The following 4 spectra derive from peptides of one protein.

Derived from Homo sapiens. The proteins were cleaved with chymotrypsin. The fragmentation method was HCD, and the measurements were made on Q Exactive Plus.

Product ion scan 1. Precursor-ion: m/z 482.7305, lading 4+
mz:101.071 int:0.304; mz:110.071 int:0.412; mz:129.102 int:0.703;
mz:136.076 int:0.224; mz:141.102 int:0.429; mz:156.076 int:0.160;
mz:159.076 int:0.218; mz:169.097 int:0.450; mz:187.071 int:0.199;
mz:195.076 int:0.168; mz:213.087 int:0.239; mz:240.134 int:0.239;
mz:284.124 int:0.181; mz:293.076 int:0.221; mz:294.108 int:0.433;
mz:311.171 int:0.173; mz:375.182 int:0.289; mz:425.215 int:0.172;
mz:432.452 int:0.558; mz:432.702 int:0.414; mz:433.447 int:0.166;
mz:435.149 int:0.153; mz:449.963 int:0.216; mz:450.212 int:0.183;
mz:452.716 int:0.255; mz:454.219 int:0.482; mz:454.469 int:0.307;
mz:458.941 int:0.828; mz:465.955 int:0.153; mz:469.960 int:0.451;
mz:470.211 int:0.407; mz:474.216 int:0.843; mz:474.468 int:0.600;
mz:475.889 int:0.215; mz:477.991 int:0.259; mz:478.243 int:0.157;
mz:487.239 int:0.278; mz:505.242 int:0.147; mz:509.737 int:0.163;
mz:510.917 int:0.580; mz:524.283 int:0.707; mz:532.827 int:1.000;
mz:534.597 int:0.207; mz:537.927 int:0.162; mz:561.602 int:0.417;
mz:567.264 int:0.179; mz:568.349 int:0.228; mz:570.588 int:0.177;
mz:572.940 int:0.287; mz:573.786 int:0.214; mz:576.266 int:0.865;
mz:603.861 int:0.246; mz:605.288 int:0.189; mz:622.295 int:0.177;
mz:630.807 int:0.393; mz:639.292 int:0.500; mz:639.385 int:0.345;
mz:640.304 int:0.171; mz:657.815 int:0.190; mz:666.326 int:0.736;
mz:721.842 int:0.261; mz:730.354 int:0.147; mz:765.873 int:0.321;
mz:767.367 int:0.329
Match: NPDAAQANKNHQDVRSY
Estimated probability: 99%
Assigned peaks:
* 101.071 = immonium Q
* 110.071 = immonium H
* 136.076 = immonium Y
* 195.076 = b2-NH3
* 284.124 = internal PDA
* 375.182 = y6-H2O^2+
* 425.215 = y3
* 452.716 = y7^2+
* 454.219 = y16^4+
* 454.469 = y16^4+ isotope
* 487.239 = y12^3+
* 509.737 = y8^2+
* 510.917 = y13^3+
* 524.283 = y4
* 534.597 = y14^3+
* 572.940 = y15^3+
* 573.786 = y9^2+
* 605.288 = y16^3+
* 630.807 = y10^2+
* 657.815 = y11-NH3^2+
* 666.326 = y11^2+
* 721.842 = y12-NH3^2+
* 730.354 = y12^2+
* 765.873 = y13^2+
* 767.367 = y6

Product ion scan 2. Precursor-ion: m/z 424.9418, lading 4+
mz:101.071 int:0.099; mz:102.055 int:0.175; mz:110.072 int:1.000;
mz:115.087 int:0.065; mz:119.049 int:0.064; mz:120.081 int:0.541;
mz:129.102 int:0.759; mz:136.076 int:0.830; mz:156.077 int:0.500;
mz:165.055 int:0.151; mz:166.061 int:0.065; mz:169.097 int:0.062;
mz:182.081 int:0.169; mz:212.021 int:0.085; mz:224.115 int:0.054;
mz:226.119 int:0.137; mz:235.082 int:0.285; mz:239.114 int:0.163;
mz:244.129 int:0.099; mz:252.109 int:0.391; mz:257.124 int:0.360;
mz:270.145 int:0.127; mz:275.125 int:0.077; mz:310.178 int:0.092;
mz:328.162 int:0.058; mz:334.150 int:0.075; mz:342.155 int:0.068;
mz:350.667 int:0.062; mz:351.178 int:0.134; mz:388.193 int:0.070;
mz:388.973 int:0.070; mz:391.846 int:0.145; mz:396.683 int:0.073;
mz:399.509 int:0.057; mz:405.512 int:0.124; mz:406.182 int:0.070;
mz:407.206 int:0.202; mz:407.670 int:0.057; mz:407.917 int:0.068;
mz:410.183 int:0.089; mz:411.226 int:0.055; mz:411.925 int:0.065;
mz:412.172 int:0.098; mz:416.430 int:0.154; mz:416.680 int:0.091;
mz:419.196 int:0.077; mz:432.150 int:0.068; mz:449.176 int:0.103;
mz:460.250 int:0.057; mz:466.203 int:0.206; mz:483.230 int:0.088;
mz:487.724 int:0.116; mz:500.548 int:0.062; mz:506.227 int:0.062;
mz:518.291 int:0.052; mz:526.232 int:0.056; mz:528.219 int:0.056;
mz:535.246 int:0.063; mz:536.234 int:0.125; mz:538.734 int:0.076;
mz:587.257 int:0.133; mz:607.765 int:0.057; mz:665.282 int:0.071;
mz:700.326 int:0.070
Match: NHVDQEHHFQDKY
Estimated probability: 99%
Assigned peaks:
* 101.071 = immonium Q
* 102.055 = immonium E
* 110.072 = immonium H
* 120.081 = immonium F
* 136.076 = immonium Y
* 182.081 = y1
* 224.115 = a2
* 235.082 = b2-NH3
* 244.129 = internal DK
* 252.109 = b2
* 275.125 = internal HH
* 310.178 = y2
* 334.150 = b3-NH3
* 342.155 = y5-NH3^2+
* 350.667 = y5^2+
* 351.178 = b3
* 419.196 = y6^2+
* 449.176 = b4-NH3
* 466.203 = b4
* 487.724 = y7^2+
* 528.219 = internal HFQD
* 535.246 = y4-H2O
* 536.234 = y4-NH3
* 607.765 = y9-NH3^2+
* 665.282 = y10-NH3^2+
* 700.326 = y5

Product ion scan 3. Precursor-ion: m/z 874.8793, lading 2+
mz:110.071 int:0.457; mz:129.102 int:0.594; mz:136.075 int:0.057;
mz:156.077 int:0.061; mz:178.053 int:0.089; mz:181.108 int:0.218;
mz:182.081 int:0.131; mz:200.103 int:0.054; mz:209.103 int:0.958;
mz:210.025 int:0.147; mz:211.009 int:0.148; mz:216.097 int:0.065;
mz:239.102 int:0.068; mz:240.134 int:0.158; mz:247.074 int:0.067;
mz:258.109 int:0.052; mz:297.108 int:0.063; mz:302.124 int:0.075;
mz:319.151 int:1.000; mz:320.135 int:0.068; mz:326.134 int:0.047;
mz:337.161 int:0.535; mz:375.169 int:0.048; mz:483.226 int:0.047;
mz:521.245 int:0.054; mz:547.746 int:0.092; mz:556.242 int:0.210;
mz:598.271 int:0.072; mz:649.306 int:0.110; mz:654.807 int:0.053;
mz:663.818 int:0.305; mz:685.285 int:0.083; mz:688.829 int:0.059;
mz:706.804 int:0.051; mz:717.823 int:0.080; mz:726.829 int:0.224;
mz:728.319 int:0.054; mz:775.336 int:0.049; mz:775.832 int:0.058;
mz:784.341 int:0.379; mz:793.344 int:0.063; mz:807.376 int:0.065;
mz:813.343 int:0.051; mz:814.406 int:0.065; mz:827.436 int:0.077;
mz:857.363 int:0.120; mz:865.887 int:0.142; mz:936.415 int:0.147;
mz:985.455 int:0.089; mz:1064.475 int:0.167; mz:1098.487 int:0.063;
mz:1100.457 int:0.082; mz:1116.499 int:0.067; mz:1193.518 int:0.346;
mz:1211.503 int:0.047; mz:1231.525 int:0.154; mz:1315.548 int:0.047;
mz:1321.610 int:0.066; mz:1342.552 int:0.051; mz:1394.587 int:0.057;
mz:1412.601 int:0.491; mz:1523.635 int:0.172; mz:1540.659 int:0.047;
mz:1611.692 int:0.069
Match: HAQPSQGTEQEKMDY
Estimated probability: 99%
Assigned peaks:
* 110.071 = immonium H
* 136.075 = immonium Y
* 181.108 = a2
* 182.081 = y1
* 200.103 = internal AQ
* 209.103 = b2
* 216.097 = internal SQ
* 247.074 = internal MD
* 258.109 = internal EQ
* 297.108 = y2
* 319.151 = b3-H2O
* 320.135 = b3-NH3
* 337.161 = b3
* 375.169 = internal KMD
* 521.245 = b5
* 556.242 = y4
* 649.306 = b6
* 685.285 = y5
* 706.804 = y12^2+
* 717.823 = b13-H2O^2+
* 726.829 = b13^2+
* 775.336 = b14-H2O^2+
* 775.832 = b14-NH3^2+
* 784.341 = b14^2+
* 807.376 = b8
* 813.343 = y6
* 936.415 = b9
* 1064.475 = b10
* 1100.457 = y9
* 1193.518 = b11
* 1315.548 = y11
* 1321.610 = b12
* 1394.587 = y12-H2O
* 1412.601 = y12
* 1523.635 = y13-NH3
* 1540.659 = y13
* 1611.692 = y14

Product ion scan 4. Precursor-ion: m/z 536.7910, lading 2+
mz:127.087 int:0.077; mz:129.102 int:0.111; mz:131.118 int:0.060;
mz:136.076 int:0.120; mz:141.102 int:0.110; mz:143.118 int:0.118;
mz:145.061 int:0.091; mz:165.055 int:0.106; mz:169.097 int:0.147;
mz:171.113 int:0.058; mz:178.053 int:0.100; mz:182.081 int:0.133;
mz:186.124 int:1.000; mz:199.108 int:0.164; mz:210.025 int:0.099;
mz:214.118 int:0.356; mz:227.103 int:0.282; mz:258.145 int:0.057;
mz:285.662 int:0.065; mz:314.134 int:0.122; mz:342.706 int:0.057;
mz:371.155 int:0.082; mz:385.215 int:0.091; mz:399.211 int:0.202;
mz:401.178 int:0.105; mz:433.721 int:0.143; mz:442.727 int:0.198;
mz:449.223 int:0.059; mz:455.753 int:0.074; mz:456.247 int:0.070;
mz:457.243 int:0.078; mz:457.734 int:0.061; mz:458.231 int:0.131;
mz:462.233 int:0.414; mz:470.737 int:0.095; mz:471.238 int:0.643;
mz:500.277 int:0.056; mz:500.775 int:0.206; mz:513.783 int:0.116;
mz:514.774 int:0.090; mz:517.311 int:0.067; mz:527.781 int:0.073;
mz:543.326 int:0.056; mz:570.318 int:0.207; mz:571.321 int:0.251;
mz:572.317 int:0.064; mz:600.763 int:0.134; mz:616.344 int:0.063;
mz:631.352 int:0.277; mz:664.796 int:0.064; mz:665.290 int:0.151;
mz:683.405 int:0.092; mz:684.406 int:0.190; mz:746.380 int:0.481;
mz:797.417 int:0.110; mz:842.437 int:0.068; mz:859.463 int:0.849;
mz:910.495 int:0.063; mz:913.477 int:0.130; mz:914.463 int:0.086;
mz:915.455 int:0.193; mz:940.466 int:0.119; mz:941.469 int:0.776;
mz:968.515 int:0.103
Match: NVIDNQRTL
Estimated probability: 99%
Assigned peaks:
* 186.124 = a2
* 214.118 = b2
* 399.211 = internal NQR
* 462.233 = b8-H2O^2+
* 471.238 = b8^2+
* 500.277 = y4-NH3
* 517.311 = y4
* 527.781 = p-H2O^2+
* 631.352 = y5
* 746.380 = y6
* 842.437 = y7-NH3
* 859.463 = y7
* 941.469 = b8

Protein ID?
Rap guanine nucleotide exchange factor 4 (RAPGEF4, Q8WZA2).

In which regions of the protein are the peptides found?
NHVDQEHHFQDKY (272-284), HAQPSQGTEQEKMDY (555-569), NPDAAQANKNHQDVRSY (970-986), NVIDNQRTL (991-999).

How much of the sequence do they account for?
Residues covered: 54; residues in the protein: 1011; coverage: 5%.